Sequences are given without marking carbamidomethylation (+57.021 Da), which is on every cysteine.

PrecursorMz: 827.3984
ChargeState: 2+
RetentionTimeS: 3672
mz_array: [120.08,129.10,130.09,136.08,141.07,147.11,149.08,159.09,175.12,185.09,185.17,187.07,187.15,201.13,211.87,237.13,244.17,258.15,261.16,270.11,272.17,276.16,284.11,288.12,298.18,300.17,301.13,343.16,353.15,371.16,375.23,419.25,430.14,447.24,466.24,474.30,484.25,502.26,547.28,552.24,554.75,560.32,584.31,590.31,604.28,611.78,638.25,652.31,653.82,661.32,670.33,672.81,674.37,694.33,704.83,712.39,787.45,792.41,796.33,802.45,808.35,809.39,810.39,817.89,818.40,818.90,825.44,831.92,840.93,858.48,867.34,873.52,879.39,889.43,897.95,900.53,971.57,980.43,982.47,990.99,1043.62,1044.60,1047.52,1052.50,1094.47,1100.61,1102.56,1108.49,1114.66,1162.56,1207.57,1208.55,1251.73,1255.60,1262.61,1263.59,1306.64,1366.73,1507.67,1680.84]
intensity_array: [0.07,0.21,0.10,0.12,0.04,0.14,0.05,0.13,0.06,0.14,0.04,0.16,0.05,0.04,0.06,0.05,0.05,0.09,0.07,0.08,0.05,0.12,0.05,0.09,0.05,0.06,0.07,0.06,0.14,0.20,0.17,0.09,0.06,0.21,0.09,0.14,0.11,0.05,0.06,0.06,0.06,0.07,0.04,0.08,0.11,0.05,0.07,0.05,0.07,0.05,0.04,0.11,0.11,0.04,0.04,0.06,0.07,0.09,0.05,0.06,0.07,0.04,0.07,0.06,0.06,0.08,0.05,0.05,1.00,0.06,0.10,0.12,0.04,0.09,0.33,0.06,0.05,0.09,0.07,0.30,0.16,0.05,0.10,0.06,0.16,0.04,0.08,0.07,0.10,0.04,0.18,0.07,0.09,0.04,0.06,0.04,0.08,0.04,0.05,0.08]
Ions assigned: 261.16 = y2; 867.34 = y7; 980.43 = y8; 1094.47 = y9; 1207.57 = y10; 604.28 = y10^2; 672.81 = y11^2; 447.24 = b4; 560.32 = b5; 674.37 = b6; 787.45 = b7; 858.48 = b8; 1102.56 = b10; 1262.61 = b11; 1507.67 = b13; 129.10 = y1-H2O; 130.09 = y1-NH3; 419.25 = a4; 818.40 = parent-H2O^2; 818.90 = parent-H2O^2 M+1
Ranked matches:
1) [Gln->pyro-Glu]-QVVHLNLAEDCMNK | 0.99
Backbone bonds with an ion: 10 of 13
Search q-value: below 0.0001
Species: Homo sapiens
Residues whose order the peaks leave open: Q1-V3, E9-D10
Looks chimeric with: GETTLWNPGCDHAGIATQVVVEK, charge 3, m/z 828.09; its peaks: 187.07 = b2; 276.16 = y2; 288.12 = b3; 474.30 = y4; 873.52 = y8; 1043.62 = y10; 1114.66 = y11

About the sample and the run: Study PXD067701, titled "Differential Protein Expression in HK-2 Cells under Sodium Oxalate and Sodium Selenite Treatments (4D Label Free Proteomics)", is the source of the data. Sample source (organism): Homo sapiens. Conditions of this sample: strain: HK-2; material: cells; treatment: sodium oxalate. Protease for the digest: trypsin. These are HCD spectra acquired on Q Exactive.